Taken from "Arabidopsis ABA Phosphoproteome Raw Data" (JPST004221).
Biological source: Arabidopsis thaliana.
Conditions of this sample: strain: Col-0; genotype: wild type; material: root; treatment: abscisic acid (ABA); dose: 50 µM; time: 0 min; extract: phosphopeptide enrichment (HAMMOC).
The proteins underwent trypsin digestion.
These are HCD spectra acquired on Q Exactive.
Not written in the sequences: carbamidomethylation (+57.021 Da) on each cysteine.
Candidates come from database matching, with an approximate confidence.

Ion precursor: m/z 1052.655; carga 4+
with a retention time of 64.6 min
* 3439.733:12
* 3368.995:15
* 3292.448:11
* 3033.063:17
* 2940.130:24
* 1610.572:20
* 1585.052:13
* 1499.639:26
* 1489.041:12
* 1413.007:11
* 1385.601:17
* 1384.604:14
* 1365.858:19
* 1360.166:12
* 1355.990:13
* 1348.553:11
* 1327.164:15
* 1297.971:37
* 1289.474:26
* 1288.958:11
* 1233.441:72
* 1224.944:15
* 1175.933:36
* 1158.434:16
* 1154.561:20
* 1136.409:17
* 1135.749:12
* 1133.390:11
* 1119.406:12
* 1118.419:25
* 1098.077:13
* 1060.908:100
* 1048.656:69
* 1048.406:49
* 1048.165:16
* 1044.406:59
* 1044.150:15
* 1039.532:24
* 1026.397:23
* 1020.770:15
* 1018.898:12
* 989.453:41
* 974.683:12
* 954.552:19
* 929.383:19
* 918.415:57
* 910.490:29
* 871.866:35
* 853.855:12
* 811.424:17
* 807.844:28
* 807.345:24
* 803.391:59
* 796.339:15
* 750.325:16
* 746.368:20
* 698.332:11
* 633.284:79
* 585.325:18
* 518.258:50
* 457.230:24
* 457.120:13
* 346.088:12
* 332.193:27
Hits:
* IDLDKPEVEDDDDNEDDDS[Dehydrated]DDDDKDDDEADGLDGEAGGK (confidence 75%)
Measured neutral mass: 4206.591 Da
Fragment ions: y4 332.19, y6 518.26, y7 633.28, y8 746.37, y9 803.39, y10 918.42, y11 989.45, y14 1348.55, y16++ 796.34, y17++ 853.86, y20++ 1026.40, y21++ 1060.91, y22++ 1118.42, y23++ 1175.93, y24++ 1233.44, y25++ 1297.97, y30++ 1585.05, y36+++ 1289.47, y37+++ 1327.16, b4 457.23, b5 585.33, b7 811.42, b8 910.49, b9 1039.53, b10 1154.56, b12 1384.60, b13 1499.64, b13++ 750.33, b14++ 807.35, b15++ 871.87, b16++ 929.38, b18++ 1044.41, b30+++ 1135.75, y24-NH3++ 1224.94, y25-H2O++ 1288.96, p-H2O++++ 1048.17, p-NH3++++ 1048.41, internal DDD 346.09, b14++ 13C 807.84, p-NH3++++ 13C 1048.66, b12 13C 1385.60